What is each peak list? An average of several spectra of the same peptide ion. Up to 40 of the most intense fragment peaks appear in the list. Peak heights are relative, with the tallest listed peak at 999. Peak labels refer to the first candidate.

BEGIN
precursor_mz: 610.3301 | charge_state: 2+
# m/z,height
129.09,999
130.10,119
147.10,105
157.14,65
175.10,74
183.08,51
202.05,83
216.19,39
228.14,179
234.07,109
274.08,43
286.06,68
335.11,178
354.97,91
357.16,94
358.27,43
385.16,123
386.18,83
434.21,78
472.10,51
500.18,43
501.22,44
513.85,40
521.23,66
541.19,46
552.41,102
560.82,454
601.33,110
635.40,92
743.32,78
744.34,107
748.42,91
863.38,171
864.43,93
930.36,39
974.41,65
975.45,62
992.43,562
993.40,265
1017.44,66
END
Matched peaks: 147.10 (y1 +K) | 234.07 (y2 +S) | 335.11 (y3 +T) | 434.21 (y4 +V) | 521.23 (y5 +S) | 635.40 (y6 +N) | 748.42 (y7 +L) | 863.38 (y8 +D) | 992.43 (y9 +E) | 560.82 (y10++ +K) | 228.14 (b2 +VK) | 357.16 (b3 +E) | 472.10 (b4 +D) | 129.09 (y1-H2O) | 216.19 (y2-H2O) | 974.41 (y9-H2O) | 601.33 (precursor-H2O++) | 864.43 (y8 isotope) | 993.40 (y9 isotope)
Best match: VKEDLNSVTSK
Confidence in the match: confident
Competing matches: nothing close
Modifications: none | Theoretical neutral mass: 1218.6456 Da | Backbone bonds with an ion: 10 of 10

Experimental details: The analysed material came from Zea mays. Fragmentation was done with HCD. Fragment masses are of low resolution, good to about 0.5 m/z.